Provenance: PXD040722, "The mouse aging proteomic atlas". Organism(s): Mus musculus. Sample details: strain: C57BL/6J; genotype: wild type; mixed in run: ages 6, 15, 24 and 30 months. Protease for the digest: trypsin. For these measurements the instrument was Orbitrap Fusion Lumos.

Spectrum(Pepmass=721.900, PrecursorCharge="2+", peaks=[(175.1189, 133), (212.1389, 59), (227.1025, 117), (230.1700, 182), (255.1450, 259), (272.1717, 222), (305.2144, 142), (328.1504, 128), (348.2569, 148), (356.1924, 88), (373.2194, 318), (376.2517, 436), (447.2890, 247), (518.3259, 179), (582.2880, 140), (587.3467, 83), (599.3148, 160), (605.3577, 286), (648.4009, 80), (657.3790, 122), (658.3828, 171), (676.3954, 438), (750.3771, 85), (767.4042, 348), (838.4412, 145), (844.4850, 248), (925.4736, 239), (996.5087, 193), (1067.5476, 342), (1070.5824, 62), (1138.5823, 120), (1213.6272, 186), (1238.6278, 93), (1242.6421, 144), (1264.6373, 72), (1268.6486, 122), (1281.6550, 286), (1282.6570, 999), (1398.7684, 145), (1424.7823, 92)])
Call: (+304.21)-AAASAPAPETPR 99%
Mods: a TMTpro tag on the N-terminus; Chemical formula: C56[13C]7H104N16[15N]2O20; Calculated monoisotopic mass: 1441.7850 Da; Share of listed intensity explained: 67%; Backbone bonds with an ion: 9 of 11; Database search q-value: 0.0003; From protein: Scavenger receptor class F member 2 (Scarf2, P59222); Organism: Mus musculus; Residues the ladder does not order: P6-A7, P8-E9
Peak identities:
175.1189  y1
227.1025  int(PE)
255.1450  y2-NH3
272.1717  y2
305.2144  cleaved tag
328.1504  int(PET)
348.2569  a1
356.1924  y3-NH3
373.2194  y3
376.2517  b1
447.2890  b2
518.3259  b3
582.2880  y5-NH3
587.3467  b4-H2O
599.3148  y5
605.3577  b4
648.4009  a5
658.3828  b5-H2O
676.3954  b5
750.3771  y7-NH3
767.4042  y7
838.4412  y8
844.4850  b7
925.4736  y9
996.5087  y10
1067.5476  y11
1070.5824  b9